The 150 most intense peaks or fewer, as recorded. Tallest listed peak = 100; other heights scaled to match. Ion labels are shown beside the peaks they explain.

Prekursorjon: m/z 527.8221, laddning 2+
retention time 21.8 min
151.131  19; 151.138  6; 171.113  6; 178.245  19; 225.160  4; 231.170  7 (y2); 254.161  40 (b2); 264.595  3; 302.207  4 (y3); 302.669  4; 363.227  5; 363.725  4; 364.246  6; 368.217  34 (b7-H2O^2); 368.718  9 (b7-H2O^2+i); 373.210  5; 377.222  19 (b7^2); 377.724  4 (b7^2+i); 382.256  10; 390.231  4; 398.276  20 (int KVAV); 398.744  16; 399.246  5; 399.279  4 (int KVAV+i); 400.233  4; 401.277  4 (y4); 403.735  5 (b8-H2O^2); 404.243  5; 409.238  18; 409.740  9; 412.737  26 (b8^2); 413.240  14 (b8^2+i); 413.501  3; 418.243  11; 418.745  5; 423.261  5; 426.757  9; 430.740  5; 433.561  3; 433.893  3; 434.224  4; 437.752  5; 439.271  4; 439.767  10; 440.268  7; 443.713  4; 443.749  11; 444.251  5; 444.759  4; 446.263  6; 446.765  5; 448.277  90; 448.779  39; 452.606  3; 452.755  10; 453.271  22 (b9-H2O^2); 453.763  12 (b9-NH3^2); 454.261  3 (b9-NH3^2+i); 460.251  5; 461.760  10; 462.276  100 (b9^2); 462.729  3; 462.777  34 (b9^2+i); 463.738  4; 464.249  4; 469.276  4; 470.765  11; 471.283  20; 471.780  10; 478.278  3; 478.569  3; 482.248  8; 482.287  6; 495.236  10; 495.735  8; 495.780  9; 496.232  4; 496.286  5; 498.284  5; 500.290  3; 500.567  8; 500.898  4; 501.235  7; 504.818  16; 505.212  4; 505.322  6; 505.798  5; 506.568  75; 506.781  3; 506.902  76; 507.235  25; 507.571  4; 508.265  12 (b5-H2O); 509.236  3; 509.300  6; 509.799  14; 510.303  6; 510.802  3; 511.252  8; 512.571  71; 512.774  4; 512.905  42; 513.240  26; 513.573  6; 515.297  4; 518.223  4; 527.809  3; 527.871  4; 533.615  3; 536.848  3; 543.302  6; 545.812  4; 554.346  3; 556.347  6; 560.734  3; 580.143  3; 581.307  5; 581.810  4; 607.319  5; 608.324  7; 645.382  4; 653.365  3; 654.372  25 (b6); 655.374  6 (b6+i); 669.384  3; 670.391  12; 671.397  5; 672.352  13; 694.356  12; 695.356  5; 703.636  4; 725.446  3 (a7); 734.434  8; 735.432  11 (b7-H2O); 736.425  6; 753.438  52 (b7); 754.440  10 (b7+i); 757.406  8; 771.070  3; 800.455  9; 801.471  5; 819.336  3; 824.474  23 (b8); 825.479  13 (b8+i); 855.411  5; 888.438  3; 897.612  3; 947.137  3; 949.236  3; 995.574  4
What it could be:
  RPNGTKVAVL	secure, 98%
Elemental formula: C46H83N15O13
Calculated monoisotopic mass: 1053.6295 Da
Mass error: +0.2 ppm
Matched intensity: 31%
Backbone bonds with an ion: 5 of 9
From protein: Atlastin-2 (ATL2, Q8NHH9)
Position in protein: 161-170
Neutral mass: 1053.630 Da
Order taken from the database: R1-P2, N3-K6
Looks chimeric with: RPKPPSATSI [z=2] - b3 382.256, y7 672.352, b7 734.434, y8 800.455

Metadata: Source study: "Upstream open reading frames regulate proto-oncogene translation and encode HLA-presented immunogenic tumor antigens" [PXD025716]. In terms of species, the sample is from Homo sapiens. Sample details: material: CD34-enriched hematopoietic progenitor cells from mobilized blood; clinical group: benign (no hematological malignancy); extract: HLA class I peptides (W6/32 immunoaffinity); method: nano-LC-MS/MS, Orbitrap Fusion Lumos, CID, positive. The peptides were analyzed without enzymatic digestion. Ion dissociation was performed by CID.